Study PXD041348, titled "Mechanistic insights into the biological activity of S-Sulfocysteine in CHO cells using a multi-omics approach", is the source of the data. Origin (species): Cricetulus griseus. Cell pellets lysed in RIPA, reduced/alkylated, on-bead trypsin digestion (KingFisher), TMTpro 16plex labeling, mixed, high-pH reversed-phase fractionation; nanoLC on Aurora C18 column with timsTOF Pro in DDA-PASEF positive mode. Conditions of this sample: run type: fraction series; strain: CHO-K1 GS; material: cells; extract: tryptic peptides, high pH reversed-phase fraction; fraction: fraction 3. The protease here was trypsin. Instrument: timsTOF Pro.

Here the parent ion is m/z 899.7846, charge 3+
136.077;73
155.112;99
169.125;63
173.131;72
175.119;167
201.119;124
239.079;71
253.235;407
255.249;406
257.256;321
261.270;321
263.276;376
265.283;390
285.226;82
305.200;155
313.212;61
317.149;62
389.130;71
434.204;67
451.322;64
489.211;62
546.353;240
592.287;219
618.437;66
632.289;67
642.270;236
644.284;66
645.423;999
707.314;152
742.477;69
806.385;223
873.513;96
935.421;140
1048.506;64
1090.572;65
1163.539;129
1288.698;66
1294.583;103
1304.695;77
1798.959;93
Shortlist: {"[TMTpro]-QLVPMC[Carbamidomethyl]GLTVMDLEVDGTC[Carbamidomethyl]VR": "very strong, 99%"}
PTMs: a TMTpro tag on the N-terminus, carbamidomethylation on C6 and carbamidomethylation on C19 | Formula: C107[13C]7H194N28[15N]2O36S4 | Intensity explained: 42% | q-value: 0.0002 | Measured neutral mass: 2696.332 Da
Interpreted peaks:
136.077;73 = unknown
155.112;99 = unknown
169.125;63 = unknown
173.131;72 = unknown
175.119;167 = y1
201.119;124 = unknown
239.079;71 = unknown
253.235;407 = unknown
255.249;406 = unknown
257.256;321 = unknown
261.270;321 = unknown
263.276;376 = unknown
265.283;390 = unknown
285.226;82 = unknown
305.200;155 = unknown
313.212;61 = unknown
317.149;62 = unknown
389.130;71 = int(PMC[Carbamidomethyl])
434.204;67 = unknown
451.322;64 = unknown
489.211;62 = unknown
546.353;240 = b2
592.287;219 = y5
618.437;66 = unknown
632.289;67 = unknown
642.270;236 = unknown
644.284;66 = unknown
645.423;999 = b3
707.314;152 = y6
742.477;69 = b4
806.385;223 = y7
873.513;96 = b5
935.421;140 = y8
1048.506;64 = y9
1090.572;65 = b7
1163.539;129 = y10
1288.698;66 = unknown
1294.583;103 = y11
1304.695;77 = b9
1798.959;93 = unknown